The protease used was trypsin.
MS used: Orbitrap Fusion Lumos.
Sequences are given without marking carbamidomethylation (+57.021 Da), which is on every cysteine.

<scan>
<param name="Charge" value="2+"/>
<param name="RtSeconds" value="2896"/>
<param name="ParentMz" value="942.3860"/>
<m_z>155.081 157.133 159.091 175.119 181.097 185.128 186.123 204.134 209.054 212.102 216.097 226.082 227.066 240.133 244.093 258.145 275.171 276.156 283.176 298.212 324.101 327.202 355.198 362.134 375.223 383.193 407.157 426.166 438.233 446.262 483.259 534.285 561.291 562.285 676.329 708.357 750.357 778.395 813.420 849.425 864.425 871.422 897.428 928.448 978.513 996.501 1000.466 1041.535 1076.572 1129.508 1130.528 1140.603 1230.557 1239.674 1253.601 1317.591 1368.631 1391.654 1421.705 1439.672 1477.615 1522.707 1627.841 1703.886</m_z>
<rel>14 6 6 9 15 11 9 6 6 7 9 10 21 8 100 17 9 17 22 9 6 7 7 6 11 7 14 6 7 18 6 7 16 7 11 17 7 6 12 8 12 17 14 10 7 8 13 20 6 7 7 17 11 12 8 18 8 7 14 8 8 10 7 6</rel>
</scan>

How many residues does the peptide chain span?
It contains 15 residues.

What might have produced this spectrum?
* DQYCSTEEYFDAVEK [99%]

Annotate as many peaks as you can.
a2 216.097 | b2-H2O 226.082 | b2-NH3 227.066 | b2 244.093 | y2-H2O 258.145 | y2 276.156 | int YC 324.101 | y3 375.223 | b3 407.157 | int YFD 426.166 | y4 446.262 | y5 561.291 | y6 708.357 | y7 871.422 | y8 1000.466 | y9 1129.508 | y10 1230.557 | y11 1317.591 | y12 1477.615

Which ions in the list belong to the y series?
y2, y3, y4, y5, y6, y7, y8, y9, y10, y11 and y12.

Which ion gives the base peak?
That peak, m/z 244.093, is b2: the first 2 residues (DQ), charge 1+.

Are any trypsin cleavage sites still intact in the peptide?
No missed sites.